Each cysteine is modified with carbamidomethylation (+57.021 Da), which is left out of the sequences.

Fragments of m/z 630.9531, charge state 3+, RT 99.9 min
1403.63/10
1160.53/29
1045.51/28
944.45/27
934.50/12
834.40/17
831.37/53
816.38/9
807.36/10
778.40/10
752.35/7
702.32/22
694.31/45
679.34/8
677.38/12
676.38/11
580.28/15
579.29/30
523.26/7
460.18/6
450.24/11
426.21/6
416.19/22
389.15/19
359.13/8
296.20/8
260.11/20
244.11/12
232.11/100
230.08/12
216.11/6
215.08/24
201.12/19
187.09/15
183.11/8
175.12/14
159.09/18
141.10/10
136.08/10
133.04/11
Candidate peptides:
#1 CVEVGWDTLHDEFQR - near certain, 99%
Elemental formula: C82H119N23O27S | Calculated monoisotopic mass: 1889.8366 Da | Bonds covered: 11 of 14 | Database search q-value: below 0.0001 | Source protein: Dynamin-like GTPase OPA1, mitochondrial (MEDL_40727, A0A8S3TBF0) | Residues: 421-435 | Organism: Mytilus edulis | Stretches of unproven order: C1-V2, G5-W6, F13-Q14
Fragment ions: 175.12 [y1] | 450.24 [y3] | 579.29 [y4] | 694.31 [y5] | 831.37 [y6] | 416.19 [y6++] | 944.45 [y7] | 1045.51 [y8] | 523.26 [y8++] | 1160.53 [y9] | 1403.63 [y11] | 702.32 [y11++] | 816.38 [y13++] | 260.11 [b2] | 389.15 [b3] | 807.36 [y13-H2O++] | 133.04 [a1] | 232.11 [a2] | 216.11 [internal GW-CO] | 244.11 [internal GW] | 359.13 [internal GWD] | 460.18 [internal GWDT] | 159.09 [Imm-W]

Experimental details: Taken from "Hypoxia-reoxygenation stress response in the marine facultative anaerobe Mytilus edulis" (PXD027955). This one is from Mytilus edulis. Enzyme: trypsin. The mass spectrometer used for acquisition was Q Exactive.